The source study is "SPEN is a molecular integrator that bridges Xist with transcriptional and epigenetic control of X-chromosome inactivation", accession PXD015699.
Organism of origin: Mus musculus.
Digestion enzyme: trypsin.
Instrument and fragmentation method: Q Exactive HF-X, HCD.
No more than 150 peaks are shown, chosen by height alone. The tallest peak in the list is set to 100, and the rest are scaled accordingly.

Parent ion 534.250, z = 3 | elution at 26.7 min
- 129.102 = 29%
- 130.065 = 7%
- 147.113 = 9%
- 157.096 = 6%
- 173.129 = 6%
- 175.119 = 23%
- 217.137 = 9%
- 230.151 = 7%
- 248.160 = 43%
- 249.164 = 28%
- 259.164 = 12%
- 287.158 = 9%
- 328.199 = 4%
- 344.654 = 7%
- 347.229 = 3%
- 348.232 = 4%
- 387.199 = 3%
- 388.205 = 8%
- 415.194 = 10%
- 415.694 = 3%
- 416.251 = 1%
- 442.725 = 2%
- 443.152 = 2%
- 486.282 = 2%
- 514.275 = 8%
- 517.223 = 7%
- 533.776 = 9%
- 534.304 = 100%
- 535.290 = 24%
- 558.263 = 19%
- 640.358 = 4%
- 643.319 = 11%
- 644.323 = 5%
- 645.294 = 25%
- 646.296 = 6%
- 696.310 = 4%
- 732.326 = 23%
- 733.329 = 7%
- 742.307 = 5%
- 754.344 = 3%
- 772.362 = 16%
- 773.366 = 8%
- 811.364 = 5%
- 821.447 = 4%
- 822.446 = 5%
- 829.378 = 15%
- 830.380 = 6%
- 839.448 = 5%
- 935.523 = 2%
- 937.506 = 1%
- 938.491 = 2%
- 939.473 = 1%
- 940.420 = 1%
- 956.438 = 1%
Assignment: KGAAWEEPSSGN(-17.03)GTAR (prob. 0.55)
Peak identities: 175.119 -> y1 | 558.263 -> y6 | 645.294 -> y7 | 732.326 -> y8 | 829.378 -> y9 | 415.194 -> y9 2+ | 328.199 -> b4 | 514.275 -> b5 | 643.319 -> b6 | 772.362 -> b7 | 956.438 -> b9 | 387.199 -> y4-NH3 | 811.364 -> y9-H2O | 754.344 -> b7-H2O | 486.282 -> a5 | 415.694 -> y9 2+ M+1 | 644.323 -> b6 M+1 | 646.296 -> y7 M+1 | 733.329 -> y8 M+1 | 773.366 -> b7 M+1 | 830.380 -> y9 M+1